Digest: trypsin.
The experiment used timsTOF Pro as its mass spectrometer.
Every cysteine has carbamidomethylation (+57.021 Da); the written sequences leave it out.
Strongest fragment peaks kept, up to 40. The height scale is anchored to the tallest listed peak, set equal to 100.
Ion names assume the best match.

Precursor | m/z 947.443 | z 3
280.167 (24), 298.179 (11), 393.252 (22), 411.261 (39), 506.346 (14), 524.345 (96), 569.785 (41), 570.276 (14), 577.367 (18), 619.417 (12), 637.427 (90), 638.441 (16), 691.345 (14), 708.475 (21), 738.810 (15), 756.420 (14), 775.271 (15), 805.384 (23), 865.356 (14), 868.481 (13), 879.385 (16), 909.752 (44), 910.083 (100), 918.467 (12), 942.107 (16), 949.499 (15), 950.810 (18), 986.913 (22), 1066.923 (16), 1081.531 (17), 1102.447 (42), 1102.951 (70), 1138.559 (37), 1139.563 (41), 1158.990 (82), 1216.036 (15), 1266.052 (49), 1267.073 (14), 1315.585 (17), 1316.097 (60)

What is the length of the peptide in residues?
The peptide has 24 residues.

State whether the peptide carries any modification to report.
The answer is no.

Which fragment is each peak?
910.083 is y23+++ M+1 | 524.345 is b5 | 637.427 is b6 | 1158.990 is y19++ | 1102.951 is y18++ M+1 | 1266.052 is y21++ | 909.752 is y23+++ | 1102.447 is y18++ | 1139.563 is y9 M+1 | 569.785 is y9++ | 411.261 is b4 | 1138.559 is y9 | 805.384 is y6 | 393.252 is b4-H2O | 986.913 is y16++ | 1315.585 is y22++ | 1081.531 is y8 | 1066.923 is y17++ | 691.345 is y5 | 619.417 is b6-H2O | 918.467 is y7

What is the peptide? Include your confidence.
IPVTIIACTDDDDCIGYLNDWDKK
How sure: 0.99
Close rivals: none found